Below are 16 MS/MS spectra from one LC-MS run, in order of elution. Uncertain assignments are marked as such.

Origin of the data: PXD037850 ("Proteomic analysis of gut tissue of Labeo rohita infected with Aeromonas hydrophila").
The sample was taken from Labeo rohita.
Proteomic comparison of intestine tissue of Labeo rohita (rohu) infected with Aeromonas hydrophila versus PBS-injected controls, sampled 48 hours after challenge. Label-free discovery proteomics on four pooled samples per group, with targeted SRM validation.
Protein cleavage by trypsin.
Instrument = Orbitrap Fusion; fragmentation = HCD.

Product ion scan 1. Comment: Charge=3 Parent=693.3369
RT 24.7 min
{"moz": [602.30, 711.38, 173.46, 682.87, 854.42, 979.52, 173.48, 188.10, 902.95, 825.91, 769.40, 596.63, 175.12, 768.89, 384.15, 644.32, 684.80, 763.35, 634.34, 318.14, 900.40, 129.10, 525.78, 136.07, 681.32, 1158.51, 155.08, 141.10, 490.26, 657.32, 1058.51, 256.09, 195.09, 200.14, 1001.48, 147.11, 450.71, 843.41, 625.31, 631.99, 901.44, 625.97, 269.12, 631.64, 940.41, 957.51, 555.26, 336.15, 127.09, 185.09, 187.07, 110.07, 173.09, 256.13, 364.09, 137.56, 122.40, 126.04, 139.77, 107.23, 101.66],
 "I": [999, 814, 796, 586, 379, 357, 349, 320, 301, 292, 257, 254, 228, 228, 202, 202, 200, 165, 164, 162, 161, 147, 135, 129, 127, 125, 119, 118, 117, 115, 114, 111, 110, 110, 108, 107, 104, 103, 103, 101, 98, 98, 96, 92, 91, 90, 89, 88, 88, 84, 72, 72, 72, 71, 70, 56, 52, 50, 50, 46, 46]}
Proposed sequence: EGSPGNDGPPGRP(ox)GAAGLKGDR, probability 0.30
Fragment assignments: 175.12 is y1, 187.07 is b2, 256.09 is b3-H2O, 269.12 is int PGN, 384.15 is int PGND, 602.30 is y19+++, 634.34 is y13++, 682.87 is y14++, 711.38 is y15++, 768.89 is y16++, 769.40 is y16++ isotope, 825.91 is y17++, 854.42 is y18++, 902.95 is y19++, 957.51 is y10

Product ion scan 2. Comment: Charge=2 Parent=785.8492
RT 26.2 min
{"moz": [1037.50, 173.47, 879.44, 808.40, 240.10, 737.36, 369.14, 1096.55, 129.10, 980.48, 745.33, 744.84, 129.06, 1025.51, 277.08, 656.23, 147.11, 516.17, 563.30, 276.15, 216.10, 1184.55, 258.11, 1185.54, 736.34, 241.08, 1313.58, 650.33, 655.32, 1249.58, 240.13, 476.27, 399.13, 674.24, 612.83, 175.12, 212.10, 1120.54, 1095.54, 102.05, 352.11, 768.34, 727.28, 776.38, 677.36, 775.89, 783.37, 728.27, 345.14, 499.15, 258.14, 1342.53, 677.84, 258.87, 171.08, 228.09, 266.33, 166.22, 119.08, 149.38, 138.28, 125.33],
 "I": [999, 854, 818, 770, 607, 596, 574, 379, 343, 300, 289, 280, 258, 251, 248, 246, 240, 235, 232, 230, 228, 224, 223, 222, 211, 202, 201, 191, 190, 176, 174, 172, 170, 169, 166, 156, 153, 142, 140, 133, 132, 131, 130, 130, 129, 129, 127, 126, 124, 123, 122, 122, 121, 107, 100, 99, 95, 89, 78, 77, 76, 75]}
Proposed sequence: EQEM(ox)GTAASSSSLEK, probability 0.99
Calculated mass: 1569.6828 Da
Explained intensity: 55%
Backbone bonds with an ion: 12 of 14
Peptide ends: one end was not made by the enzyme
Fragment assignments: 102.05 is a1, 129.10 is y1-H2O, 147.11 is y1, 240.10 is b2-H2O, 241.08 is b2-NH3, 258.11 is b2, 258.14 is y2-H2O, 276.15 is y2, 277.08 is int EM(ox), 369.14 is b3-H2O, 476.27 is y4, 516.17 is b4-H2O, 563.30 is y5, 650.33 is y6, 674.24 is b6-H2O, 737.36 is y7, 808.40 is y8, 879.44 is y9, 980.48 is y10, 1037.50 is y11, 1120.54 is y12-CH4SO, 1184.55 is y12, 1249.58 is y13-CH4SO, 1313.58 is y13

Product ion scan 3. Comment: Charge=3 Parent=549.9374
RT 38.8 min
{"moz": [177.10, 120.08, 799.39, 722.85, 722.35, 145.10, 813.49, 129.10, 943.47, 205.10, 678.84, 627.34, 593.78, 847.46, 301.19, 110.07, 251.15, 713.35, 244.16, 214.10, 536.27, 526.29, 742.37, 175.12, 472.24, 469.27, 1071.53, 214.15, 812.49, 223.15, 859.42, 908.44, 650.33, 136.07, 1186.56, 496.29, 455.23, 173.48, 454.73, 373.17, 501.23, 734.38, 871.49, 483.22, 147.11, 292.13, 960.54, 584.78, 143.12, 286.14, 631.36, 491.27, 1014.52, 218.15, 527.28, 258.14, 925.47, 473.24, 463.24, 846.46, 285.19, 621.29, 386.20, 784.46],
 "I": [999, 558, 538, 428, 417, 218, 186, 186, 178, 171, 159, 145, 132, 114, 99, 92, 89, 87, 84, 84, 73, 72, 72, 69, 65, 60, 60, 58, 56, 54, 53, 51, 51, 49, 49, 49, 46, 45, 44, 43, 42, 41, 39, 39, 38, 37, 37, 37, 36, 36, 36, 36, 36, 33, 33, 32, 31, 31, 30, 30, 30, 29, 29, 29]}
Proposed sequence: none found

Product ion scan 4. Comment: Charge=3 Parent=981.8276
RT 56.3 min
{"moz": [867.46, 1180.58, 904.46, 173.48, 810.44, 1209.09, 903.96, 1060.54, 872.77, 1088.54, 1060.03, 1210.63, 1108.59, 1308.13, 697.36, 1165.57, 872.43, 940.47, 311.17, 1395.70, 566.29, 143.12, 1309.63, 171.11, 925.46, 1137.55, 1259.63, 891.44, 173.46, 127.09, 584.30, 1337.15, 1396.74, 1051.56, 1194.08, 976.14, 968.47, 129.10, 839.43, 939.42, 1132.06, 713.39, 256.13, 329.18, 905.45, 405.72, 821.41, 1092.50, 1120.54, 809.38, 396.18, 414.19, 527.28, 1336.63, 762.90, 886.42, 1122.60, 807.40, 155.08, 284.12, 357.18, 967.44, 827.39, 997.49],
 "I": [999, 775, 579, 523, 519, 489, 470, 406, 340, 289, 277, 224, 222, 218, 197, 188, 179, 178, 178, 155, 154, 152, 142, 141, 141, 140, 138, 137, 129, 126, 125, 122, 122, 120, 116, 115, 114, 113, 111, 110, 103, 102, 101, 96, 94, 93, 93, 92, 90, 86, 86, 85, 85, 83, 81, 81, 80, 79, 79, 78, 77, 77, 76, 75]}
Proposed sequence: GLTGPTGPSGPSGAPGEKGETGAIGPP(ox)GLTGPR, probability 0.35
Fragment assignments: 127.09 is int GP-CO, 143.12 is a2, 155.08 is int GP, 171.11 is b2, 256.13 is int TGP, 284.12 is int PGE, 311.17 is b4-H2O, 329.18 is b4, 405.72 is y8++, 527.28 is b6, 566.29 is b7-H2O, 584.30 is b7, 713.39 is y7, 807.40 is b10-H2O, 810.44 is y8, 867.46 is y9, 891.44 is y30+++, 903.96 is y19++, 904.46 is y19++ isotope, 976.14 is parent-NH3+++, 1060.03 is y23++, 1060.54 is y23++ isotope, 1088.54 is y24++, 1108.59 is y12, 1132.06 is y25++, 1137.55 is b14, 1180.58 is y26++, 1209.09 is y27++, 1259.63 is y28++, 1308.13 is b30++, 1336.63 is b31++, 1395.70 is y15

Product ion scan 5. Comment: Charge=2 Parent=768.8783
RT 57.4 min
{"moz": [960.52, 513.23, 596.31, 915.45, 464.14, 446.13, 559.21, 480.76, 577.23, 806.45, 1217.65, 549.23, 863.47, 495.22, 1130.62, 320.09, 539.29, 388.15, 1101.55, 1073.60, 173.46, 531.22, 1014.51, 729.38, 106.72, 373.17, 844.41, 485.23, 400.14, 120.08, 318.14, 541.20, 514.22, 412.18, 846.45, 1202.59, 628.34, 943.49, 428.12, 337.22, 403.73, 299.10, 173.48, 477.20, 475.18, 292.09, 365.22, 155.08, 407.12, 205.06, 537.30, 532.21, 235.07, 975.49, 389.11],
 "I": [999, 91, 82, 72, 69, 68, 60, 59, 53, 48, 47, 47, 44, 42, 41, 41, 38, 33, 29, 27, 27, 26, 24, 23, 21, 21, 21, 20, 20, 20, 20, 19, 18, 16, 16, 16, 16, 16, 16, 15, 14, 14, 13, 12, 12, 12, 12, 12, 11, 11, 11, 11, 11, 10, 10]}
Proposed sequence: DGM(ox)SGLPGPIGPP(ox)GPR, probability 0.65
Fragment assignments: 155.08 is int PG, 205.06 is int GM(ox), 235.07 is int M(ox)S, 292.09 is a3, 320.09 is b3, 365.22 is int LPGP, 389.11 is b4-H2O, 400.14 is b5-CH4SO, 403.73 is y8++, 407.12 is b4, 446.13 is b5-H2O, 464.14 is b5, 480.76 is y10++, 513.23 is b6-CH4SO, 537.30 is y11++, 539.29 is y5, 549.23 is a6, 559.21 is b6-H2O, 577.23 is b6, 596.31 is y6, 806.45 is y8, 863.47 is y9, 943.49 is y10-NH3, 960.52 is y10, 1073.60 is y11, 1130.62 is y12, 1217.65 is y13

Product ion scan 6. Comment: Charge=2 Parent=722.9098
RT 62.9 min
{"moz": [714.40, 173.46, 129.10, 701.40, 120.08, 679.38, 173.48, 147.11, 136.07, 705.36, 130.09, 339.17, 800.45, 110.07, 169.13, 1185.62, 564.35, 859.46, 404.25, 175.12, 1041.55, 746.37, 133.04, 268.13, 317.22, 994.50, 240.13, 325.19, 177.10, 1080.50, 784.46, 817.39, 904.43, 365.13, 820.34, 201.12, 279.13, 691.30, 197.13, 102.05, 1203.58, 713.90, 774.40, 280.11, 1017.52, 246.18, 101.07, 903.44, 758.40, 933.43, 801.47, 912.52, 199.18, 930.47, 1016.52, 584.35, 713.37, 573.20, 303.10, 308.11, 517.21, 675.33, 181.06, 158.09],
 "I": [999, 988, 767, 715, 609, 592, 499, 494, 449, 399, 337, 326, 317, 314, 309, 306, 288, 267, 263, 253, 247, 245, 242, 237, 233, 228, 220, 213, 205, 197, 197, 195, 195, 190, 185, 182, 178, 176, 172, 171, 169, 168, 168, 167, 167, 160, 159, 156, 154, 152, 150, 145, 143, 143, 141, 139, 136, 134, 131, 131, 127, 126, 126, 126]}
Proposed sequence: (carb)-RLTVASLQESGLK, probability 0.35
Fragment assignments: 101.07 is imm(Q), 102.05 is imm(E), 129.10 is y1-H2O, 130.09 is y1-NH3, 147.11 is y1, 317.22 is y3, 404.25 is y4, 584.35 is b5, 713.90 is parent-H2O++, 714.40 is parent-NH3++, 784.46 is b7, 912.52 is b8, 1041.55 is b9, 1185.62 is b11

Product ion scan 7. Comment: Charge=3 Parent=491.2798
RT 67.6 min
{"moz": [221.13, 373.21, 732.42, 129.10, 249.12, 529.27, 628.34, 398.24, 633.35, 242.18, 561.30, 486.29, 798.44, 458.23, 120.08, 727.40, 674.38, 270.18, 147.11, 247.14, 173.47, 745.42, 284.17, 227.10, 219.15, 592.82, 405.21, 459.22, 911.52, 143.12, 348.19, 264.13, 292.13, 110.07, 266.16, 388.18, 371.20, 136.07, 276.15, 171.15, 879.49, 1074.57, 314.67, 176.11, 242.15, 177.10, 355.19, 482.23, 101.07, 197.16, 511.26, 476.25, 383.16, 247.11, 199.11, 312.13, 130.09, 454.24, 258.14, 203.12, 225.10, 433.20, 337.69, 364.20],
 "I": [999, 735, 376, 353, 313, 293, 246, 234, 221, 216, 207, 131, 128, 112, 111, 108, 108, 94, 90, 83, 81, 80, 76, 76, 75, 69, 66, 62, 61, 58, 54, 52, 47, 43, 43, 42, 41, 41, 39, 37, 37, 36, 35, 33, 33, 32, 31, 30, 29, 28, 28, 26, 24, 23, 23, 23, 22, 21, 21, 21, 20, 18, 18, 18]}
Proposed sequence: (cam)-VIQYLAVVASSHK, probability 0.75
Fragment assignments: 101.07 is imm(Q), 110.07 is imm(H), 129.10 is a1, 130.09 is y1-NH3, 136.07 is imm(Y), 147.11 is y1, 177.10 is y3-H2O++, 242.18 is a2, 258.14 is int VAS, 266.16 is y2-H2O, 270.18 is b2, 284.17 is y2, 312.13 is int SSH, 314.67 is y6++, 348.19 is int YLA, 364.20 is y7++, 371.20 is y3, 383.16 is int ASSH, 398.24 is b3, 405.21 is int IQY, 458.23 is y4, 476.25 is int QYLA, 511.26 is y5-H2O, 529.27 is y5, 561.30 is b4, 592.82 is y11-H2O++, 628.34 is y6, 674.38 is b5, 727.40 is y7, 745.42 is b6, 798.44 is y8, 911.52 is y9

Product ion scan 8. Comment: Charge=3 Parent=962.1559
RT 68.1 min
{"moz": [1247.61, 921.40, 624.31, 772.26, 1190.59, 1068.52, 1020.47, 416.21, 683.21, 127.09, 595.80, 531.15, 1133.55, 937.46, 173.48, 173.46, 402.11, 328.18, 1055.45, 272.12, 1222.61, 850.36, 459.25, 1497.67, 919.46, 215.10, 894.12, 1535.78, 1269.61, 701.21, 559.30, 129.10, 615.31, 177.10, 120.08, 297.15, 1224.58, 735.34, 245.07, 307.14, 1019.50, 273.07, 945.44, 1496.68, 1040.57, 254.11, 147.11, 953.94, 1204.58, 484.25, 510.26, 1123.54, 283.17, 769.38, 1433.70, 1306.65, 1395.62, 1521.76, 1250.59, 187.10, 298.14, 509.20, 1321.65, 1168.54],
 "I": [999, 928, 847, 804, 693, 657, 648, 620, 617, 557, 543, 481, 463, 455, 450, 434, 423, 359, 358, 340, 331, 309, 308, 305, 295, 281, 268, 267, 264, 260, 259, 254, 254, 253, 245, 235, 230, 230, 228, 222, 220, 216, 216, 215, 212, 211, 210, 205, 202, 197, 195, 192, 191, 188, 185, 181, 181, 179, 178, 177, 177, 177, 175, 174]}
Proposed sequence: GFPTVLGHEGAGVVESVGPGVTEYKPGDK selected as M+1, probability 0.90
Calculated mass: 2882.4450 Da
Explained intensity: 35%
Backbone bonds with an ion: 9 of 28
Fragment assignments: 120.08 is imm(F), 129.10 is y1-H2O, 147.11 is y1, 177.10 is a2, 283.17 is int KPG, 328.18 is int VVE, 416.21 is y4, 484.25 is b5-H2O, 595.80 is y11++, 615.31 is y12-H2O++, 624.31 is y12++, 769.38 is b16++, 919.46 is y8-H2O, 937.46 is y8, 1019.50 is y9-NH3, 1123.54 is b12, 1190.59 is y11, 1222.61 is b13, 1247.61 is y12, 1433.70 is y14

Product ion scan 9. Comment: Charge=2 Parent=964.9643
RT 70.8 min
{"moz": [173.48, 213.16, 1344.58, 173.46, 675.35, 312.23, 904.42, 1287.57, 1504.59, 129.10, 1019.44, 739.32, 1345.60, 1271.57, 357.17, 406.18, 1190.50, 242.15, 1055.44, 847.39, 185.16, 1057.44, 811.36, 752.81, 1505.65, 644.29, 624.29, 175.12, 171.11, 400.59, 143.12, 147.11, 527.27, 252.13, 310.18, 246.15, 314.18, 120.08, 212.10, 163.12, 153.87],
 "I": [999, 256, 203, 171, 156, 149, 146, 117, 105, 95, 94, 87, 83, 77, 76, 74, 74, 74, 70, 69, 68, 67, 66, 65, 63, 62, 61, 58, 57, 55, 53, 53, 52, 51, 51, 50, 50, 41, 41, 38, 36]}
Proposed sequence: VLVIC(cam)GPGNN(deam)GGDGLVC(cam)AR, probability 0.90
Calculated mass: 1927.9244 Da
Explained intensity: 41%
Backbone bonds with an ion: 13 of 18
Fragment assignments: 175.12 is y1, 185.16 is a2, 212.10 is int GPG, 213.16 is b2, 246.15 is y2, 312.23 is b3, 406.18 is y3, 644.29 is y13++, 675.35 is y6, 752.81 is y15++, 847.39 is y8, 904.42 is y9, 1019.44 is y10, 1190.50 is y12, 1287.57 is y13, 1344.58 is y14, 1504.59 is y15

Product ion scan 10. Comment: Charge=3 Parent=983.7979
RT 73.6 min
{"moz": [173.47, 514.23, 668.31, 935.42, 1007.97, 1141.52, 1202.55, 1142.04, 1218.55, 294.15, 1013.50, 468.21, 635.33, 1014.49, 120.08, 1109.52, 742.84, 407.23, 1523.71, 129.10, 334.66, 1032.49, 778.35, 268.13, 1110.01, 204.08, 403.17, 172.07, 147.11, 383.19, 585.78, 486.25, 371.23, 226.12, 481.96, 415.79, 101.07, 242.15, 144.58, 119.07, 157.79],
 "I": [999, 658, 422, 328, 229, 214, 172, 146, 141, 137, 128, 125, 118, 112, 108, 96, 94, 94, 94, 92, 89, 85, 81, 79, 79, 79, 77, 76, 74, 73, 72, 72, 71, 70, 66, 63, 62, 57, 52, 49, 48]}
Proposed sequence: GREGNPGPP(ox)GPP(ox)GPQGADEC(cam)EILDIIM(ox)K, probability 0.35
Fragment assignments: 101.07 is imm(Q), 129.10 is y1-H2O, 147.11 is y1, 172.07 is int GN, 226.12 is int PQ, 268.13 is int GPP(ox), 294.15 is y2, 334.66 is b7++, 383.19 is b8++, 407.23 is y3, 468.21 is b10++, 514.23 is b5, 635.33 is y5, 668.31 is b7, 742.84 is b16++, 778.35 is b17++, 935.42 is b10, 1007.97 is y18++, 1014.49 is b11-H2O, 1032.49 is b11, 1109.52 is y21-CH4SO++, 1141.52 is y21++, 1202.55 is b13, 1218.55 is y23++

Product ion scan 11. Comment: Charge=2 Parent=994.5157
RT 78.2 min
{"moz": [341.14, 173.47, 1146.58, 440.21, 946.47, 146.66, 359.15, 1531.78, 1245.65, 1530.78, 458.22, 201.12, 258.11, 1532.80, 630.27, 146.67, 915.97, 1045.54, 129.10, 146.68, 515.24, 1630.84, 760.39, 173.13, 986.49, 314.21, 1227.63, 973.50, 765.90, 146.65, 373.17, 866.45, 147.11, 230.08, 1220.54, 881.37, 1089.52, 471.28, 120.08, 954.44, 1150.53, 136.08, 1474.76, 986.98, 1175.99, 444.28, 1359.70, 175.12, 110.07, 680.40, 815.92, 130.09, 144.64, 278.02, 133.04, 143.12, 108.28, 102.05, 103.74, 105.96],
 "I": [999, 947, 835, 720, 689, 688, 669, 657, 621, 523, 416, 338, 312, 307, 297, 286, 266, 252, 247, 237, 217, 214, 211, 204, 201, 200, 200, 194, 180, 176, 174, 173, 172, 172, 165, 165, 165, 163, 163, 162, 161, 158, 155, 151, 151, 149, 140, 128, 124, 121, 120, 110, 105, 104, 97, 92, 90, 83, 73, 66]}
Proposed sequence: (carb)-DVTVGDIVTVGEC(cam)RPLSK, probability 0.90
Calculated mass: 1987.0044 Da
Explained intensity: 57%
Backbone bonds with an ion: 11 of 17
Fragment assignments: 102.05 is imm(E), 129.10 is y1-H2O, 130.09 is y1-NH3, 133.04 is imm(C(cam)), 147.11 is y1, 173.13 is int VT-CO, 201.12 is int VT, 258.11 is b2, 314.21 is int IVT, 341.14 is b3-H2O, 359.15 is b3, 373.17 is int TVGD, 440.21 is b4-H2O, 444.28 is y4, 458.22 is b4, 515.24 is b5, 630.27 is b6, 765.90 is y14++, 946.47 is y8, 1045.54 is y9, 1146.58 is y10, 1227.63 is y11-H2O, 1245.65 is y11, 1530.78 is y14, 1531.78 is y14 isotope

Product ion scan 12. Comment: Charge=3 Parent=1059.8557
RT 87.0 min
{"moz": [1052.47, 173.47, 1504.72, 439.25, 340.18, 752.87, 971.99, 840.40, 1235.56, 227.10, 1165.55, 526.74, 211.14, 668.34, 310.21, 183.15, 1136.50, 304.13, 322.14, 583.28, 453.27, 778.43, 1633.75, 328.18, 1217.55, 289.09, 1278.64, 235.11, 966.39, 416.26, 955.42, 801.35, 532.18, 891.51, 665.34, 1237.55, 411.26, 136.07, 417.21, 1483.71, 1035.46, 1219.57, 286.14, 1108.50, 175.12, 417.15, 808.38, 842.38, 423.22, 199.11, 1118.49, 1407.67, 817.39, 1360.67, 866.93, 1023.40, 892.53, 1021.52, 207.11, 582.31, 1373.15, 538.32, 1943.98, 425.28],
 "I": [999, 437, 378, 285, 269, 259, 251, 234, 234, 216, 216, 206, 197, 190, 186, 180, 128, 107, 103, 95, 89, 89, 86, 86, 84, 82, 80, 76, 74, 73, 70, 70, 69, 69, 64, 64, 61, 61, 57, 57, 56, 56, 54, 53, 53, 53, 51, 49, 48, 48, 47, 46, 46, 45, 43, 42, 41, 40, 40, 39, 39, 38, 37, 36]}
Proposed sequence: YASIC(cam)QQN(deam)GLVPIVEPEILPDGDHDLQR, probability 0.95
Calculated mass: 3176.5448 Da
Explained intensity: 82%
Backbone bonds with an ion: 18 of 27
Fragment assignments: 136.07 is imm(Y), 175.12 is y1, 183.15 is int PI-CO, 199.11 is int EP-CO, 207.11 is a2, 211.14 is int PI, 227.10 is int EP, 235.11 is b2, 286.14 is int N(deam)GL, 289.09 is int C(cam)Q, 304.13 is b3-H2O, 310.21 is int LVP, 322.14 is b3, 340.18 is int PEI, 416.26 is y3, 417.15 is int C(cam)QQ, 417.21 is b4-H2O, 439.25 is int PIVE, 453.27 is int PEIL, 526.74 is y9++, 532.18 is int C(cam)QQN(deam), 583.28 is y10++, 665.34 is int PIVEPE, 668.34 is y5, 752.87 is y13++, 808.38 is y14-H2O++, 817.39 is y14++, 840.40 is y7, 866.93 is y15++, 955.42 is y8, 966.39 is b8, 971.99 is y17++, 1021.52 is y18++, 1023.40 is b9, 1052.47 is y9, 1108.50 is a10, 1118.49 is b10-H2O, 1136.50 is b10, 1165.55 is y10, 1217.55 is b11-H2O, 1235.56 is b11, 1278.64 is y11, 1407.67 is y12, 1504.72 is y13, 1633.75 is y14

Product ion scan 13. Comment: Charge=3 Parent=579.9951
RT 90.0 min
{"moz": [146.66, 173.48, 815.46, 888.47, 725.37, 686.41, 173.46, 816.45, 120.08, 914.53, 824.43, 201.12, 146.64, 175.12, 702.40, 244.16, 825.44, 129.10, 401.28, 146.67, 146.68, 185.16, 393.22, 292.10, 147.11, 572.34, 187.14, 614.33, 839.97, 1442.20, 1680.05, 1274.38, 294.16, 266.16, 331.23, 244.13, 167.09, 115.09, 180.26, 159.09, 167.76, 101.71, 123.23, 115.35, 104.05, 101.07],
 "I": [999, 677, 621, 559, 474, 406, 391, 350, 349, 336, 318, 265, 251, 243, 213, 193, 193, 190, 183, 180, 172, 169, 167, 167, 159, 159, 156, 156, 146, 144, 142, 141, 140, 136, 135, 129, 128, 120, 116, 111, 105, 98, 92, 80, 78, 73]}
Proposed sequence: (cam)-HVVFGQVVEGLDIIR, probability 0.45; alternatively H(cam)VVFGQVVEGLDIIR, probability 0.25
Fragment assignments for the leading candidate: 101.07 is imm(Q), 120.08 is imm(F), 167.09 is a1, 175.12 is y1, 266.16 is a2, 294.16 is b2, 393.22 is b3, 401.28 is y3, 686.41 is y6, 725.37 is b6, 815.46 is y7, 824.43 is b7, 914.53 is y8

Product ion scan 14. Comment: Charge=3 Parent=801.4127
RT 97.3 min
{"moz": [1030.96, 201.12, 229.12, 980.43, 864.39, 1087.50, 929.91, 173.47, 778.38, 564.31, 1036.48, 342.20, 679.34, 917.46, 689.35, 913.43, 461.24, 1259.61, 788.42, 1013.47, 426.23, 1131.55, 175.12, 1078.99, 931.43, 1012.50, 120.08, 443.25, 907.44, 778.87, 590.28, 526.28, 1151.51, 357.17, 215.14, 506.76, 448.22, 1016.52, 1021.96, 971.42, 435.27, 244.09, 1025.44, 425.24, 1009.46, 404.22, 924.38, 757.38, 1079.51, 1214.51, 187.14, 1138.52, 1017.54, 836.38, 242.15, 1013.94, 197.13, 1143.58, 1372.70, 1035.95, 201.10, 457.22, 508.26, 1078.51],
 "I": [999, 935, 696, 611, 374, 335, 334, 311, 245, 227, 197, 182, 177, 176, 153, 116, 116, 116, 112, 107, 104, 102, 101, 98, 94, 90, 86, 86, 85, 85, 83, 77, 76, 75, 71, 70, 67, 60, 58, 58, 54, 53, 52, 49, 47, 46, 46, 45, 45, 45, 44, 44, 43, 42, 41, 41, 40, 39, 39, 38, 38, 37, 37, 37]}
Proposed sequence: (cam)-TPVAPSFSSVIQDVEVVEGSAAR, probability 0.65
Fragment assignments: 120.08 is imm(F), 175.12 is y1, 404.22 is y4, 426.23 is b4, 461.24 is y5, 590.28 is y6, 689.35 is y7, 757.38 is b7, 788.42 is y8, 913.43 is b9-H2O, 917.46 is y9, 1012.50 is b10-H2O, 1016.52 is y10, 1131.55 is y11, 1143.58 is b11, 1259.61 is y12, 1372.70 is y13

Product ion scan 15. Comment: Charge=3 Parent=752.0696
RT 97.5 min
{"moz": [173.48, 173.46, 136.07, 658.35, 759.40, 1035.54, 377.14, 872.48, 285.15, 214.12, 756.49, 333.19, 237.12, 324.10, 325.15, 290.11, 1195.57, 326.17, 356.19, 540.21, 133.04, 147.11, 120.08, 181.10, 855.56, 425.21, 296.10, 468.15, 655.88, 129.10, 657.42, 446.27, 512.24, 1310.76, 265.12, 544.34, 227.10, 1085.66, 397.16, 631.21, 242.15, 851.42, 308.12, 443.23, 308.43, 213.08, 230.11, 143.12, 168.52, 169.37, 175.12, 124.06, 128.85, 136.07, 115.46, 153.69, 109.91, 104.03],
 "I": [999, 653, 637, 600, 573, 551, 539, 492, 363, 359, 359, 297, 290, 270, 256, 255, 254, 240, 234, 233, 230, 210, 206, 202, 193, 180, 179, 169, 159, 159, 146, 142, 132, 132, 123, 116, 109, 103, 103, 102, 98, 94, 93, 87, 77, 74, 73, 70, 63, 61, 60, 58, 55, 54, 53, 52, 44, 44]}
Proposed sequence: (carb)-LGAASLGSEDPETQVVLINAVK, probability 0.40
Fragment assignments: 129.10 is a1, 147.11 is y1, 214.12 is b2, 230.11 is int AAS, 285.15 is b3, 356.19 is b4, 425.21 is b5-H2O, 443.23 is b5, 544.34 is y5, 655.88 is y12++, 657.42 is y6, 756.49 is y7, 855.56 is y8, 1310.76 is y12

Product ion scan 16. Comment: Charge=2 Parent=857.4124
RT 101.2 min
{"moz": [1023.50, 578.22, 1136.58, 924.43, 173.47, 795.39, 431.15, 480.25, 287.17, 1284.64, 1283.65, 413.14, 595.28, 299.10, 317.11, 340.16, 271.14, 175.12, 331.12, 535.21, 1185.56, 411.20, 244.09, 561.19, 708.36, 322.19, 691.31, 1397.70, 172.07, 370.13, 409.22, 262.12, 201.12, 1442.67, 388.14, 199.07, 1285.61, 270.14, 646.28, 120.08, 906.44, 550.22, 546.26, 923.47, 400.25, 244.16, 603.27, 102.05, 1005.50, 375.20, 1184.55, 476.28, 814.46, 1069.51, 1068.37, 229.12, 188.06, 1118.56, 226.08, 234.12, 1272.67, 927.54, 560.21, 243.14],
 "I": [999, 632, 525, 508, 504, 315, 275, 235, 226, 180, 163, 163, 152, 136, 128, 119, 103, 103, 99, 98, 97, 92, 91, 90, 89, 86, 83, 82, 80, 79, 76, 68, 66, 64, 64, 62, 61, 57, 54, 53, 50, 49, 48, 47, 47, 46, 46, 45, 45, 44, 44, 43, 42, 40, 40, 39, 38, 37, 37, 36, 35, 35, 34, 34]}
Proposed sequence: (carb)-GSENFIVESLDASFR, probability 0.75
Fragment assignments: 102.05 is imm(E), 120.08 is imm(F), 175.12 is y1, 188.06 is b2, 201.12 is int SL, 226.08 is int EN-H2O, 229.12 is int VE, 234.12 is int NF-CO, 244.09 is int EN, 262.12 is int NF, 299.10 is b3-H2O, 317.11 is b3, 322.19 is y2, 331.12 is int SEN, 375.20 is int NFI, 409.22 is y3, 413.14 is b4-H2O, 431.15 is b4, 480.25 is y4, 550.22 is a5, 560.21 is b5-H2O, 561.19 is b5-NH3, 578.22 is b5, 595.28 is y5, 708.36 is y6, 795.39 is y7, 924.43 is y8, 1005.50 is y9-H2O, 1023.50 is y9, 1136.58 is y10, 1283.65 is y11, 1397.70 is y12